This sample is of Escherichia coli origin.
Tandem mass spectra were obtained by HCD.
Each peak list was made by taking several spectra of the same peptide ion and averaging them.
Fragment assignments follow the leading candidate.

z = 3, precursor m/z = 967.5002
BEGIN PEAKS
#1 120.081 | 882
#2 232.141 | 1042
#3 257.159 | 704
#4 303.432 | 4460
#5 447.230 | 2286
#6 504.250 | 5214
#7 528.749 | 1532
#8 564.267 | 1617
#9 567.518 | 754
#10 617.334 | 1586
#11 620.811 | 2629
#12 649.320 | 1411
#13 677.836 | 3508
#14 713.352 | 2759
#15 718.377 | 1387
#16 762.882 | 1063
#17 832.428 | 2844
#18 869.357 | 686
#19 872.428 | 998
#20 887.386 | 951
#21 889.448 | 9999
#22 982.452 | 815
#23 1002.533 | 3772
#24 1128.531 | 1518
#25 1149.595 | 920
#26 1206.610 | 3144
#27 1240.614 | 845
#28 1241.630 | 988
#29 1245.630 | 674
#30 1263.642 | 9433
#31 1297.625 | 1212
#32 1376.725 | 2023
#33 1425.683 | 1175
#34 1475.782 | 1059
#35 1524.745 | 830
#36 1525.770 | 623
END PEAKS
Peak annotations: 232.141 y2, 447.230 y5, 504.250 y6, 617.334 y7, 718.377 y8, 832.428 y9, 889.448 y10, 1002.533 y11, 1149.595 y12, 1206.610 y13, 1263.642 y14, 1376.725 y15, 1475.782 y16, 1240.614 b13, 1297.625 b14, 1425.683 b16, 1524.745 b17, 872.428 y10-NH3, 1245.630 y14-H2O, 869.357 b9-NH3, 982.452 b10-NH3, 120.081 imm(F), 1241.630 b13 M+1, 1525.770 b17 M+1
Ranked matches:
1) IQGGDDSNVIGAIGGAVLGGFLGNTIGGGTGR (0.90)
Modifications: none
Chemical formula: C123H202N38O43
Calculated monoisotopic mass: 2899.4788 Da
Explained intensity: 70%
Order not fixed by the main ion series: I1-I13, G15-A16, G28-T30, G31-R32